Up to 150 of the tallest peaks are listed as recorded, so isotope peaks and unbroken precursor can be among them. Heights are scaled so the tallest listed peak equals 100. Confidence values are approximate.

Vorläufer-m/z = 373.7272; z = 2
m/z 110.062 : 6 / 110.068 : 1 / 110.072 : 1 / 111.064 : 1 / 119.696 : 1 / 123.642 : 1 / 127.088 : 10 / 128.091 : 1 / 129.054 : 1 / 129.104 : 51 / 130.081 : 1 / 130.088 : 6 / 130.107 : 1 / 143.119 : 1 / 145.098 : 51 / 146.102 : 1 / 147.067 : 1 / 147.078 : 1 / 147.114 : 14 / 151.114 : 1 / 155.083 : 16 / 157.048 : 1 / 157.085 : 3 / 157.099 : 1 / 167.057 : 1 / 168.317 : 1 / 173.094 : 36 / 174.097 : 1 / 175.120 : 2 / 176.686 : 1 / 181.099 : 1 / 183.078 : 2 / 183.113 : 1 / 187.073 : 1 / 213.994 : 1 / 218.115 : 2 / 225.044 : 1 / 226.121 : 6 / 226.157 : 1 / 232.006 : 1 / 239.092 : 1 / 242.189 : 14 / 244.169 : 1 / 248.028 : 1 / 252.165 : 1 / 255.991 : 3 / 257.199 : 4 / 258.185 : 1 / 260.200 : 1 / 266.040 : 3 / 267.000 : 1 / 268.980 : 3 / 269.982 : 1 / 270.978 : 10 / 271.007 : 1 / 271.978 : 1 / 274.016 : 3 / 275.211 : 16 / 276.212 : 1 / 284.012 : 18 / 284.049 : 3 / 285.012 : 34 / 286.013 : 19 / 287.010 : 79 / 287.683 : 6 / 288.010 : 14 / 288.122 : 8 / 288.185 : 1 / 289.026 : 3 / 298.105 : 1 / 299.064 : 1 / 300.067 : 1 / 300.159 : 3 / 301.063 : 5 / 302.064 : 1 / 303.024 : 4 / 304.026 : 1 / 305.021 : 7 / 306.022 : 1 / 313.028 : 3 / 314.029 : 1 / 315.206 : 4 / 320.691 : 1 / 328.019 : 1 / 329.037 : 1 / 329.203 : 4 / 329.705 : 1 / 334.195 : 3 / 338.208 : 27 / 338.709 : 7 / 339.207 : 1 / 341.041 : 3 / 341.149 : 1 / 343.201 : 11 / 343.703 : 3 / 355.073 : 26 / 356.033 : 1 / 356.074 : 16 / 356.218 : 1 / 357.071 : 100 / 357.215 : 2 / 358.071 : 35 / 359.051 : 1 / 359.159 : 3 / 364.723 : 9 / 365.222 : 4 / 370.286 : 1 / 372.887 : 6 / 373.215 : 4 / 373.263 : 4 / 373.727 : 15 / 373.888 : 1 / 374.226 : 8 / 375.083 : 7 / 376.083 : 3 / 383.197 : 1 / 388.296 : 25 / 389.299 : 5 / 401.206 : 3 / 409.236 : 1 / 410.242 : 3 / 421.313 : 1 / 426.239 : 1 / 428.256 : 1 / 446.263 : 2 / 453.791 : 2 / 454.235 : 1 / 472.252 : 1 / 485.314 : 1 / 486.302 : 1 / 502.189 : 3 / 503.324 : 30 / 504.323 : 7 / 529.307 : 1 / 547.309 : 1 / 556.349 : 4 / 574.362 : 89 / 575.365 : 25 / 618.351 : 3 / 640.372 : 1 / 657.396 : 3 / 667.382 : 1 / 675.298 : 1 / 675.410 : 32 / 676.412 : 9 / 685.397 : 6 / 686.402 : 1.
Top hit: ATADLKK, probability 0.99
Modifications: none | Formula: C32H59N9O11 | Precursor error: +8.6 ppm | Bond coverage: 6 of 6 | Protein: FK506-binding protein-like (FKBPL, Q9UIM3) | Protein positions: 305-311 | Precursor neutral mass: 745.440 Da | Residues whose order the peaks leave open: none
Fragment annotation:
* 574.362 = y5
* 129.104 = y1-H2O
* 145.098 = a2
* 173.094 = b2
* 675.410 = y6
* 503.324 = y4
* 338.208 = y6++
* 388.296 = y3
* 575.365 = y5 iso1
* 155.083 = b2-H2O
* 275.211 = y2
* 373.727 = precursor++
* 242.189 = int(LK)
* 147.114 = y1
* 676.412 = y6 iso1
* 364.723 = precursor-H2O++
* 288.122 = int(TAD)
* 374.226 = precursor++ iso1
* 504.323 = y4 iso1
* 338.709 = y6++ iso1
* 130.088 = y1-NH3
* 226.121 = b3-H2O
* 287.683 = y5++
* 389.299 = y3 iso1
* 257.199 = y2-H2O
* 556.349 = y5-H2O
* 329.203 = y6-H2O++
* 365.222 = precursor-H2O++ iso1
* 359.159 = b4
* 401.206 = int(TADL)
* 300.159 = int(ADL)
* 657.396 = y6-H2O
* 357.215 = int(DLK)
* 146.102 = a2 iso1
* 485.314 = y4-H2O
* 130.107 = y1-H2O iso1
* 370.286 = y3-H2O
* 187.073 = int(AD)
* 428.256 = int(ADLK)
* 329.705 = y6-H2O++ iso1
* 174.097 = b2 iso1
* 276.212 = y2 iso1
* 454.235 = b5-H2O
* 252.165 = y4++
* 288.185 = y5++ iso1
* 341.149 = b4-H2O
* 258.185 = y2-NH3

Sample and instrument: The biological material was derived from Homo sapiens. Digestion: trypsin. Spectra were acquired by HCD fragmentation.